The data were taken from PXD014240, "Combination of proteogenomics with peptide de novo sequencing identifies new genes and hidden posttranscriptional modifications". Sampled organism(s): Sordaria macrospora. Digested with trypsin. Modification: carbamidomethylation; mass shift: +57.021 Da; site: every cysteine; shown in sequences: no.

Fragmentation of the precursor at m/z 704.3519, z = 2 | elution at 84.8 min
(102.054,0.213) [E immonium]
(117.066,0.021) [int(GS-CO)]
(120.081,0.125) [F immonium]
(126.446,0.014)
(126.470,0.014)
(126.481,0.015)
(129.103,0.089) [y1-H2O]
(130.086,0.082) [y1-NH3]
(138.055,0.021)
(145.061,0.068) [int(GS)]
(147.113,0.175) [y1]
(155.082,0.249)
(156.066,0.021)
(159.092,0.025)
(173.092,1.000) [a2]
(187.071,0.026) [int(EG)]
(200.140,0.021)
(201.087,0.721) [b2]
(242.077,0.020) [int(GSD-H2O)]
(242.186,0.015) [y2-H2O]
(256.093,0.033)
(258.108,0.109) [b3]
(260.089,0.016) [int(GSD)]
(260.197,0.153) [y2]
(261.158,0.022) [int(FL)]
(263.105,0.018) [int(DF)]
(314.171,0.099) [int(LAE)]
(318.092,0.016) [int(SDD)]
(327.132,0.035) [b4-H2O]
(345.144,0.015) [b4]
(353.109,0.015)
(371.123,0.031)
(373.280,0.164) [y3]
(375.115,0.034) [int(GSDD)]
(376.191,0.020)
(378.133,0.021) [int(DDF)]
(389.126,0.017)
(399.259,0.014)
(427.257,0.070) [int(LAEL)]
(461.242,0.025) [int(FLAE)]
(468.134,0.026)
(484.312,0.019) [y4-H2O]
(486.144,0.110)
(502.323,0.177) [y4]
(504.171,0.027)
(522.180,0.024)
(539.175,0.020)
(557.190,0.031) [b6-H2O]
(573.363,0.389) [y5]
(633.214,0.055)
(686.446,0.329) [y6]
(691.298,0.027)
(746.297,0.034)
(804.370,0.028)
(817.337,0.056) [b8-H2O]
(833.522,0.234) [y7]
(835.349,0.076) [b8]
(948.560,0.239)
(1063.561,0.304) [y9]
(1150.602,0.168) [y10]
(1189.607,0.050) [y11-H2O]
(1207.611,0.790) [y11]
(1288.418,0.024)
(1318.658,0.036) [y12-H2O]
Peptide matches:
  AEGSDDFLAELLK: confident, 99%
PTMs: none
Formula: C62H98N14O23
Error: -2.6 ppm
Bond coverage: 10 of 12
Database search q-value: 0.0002
Protein match: PEX19 protein (SMACR_05585, A0A8S8ZGQ8)
Residues: 190-202
Cleavage: one end was not made by the enzyme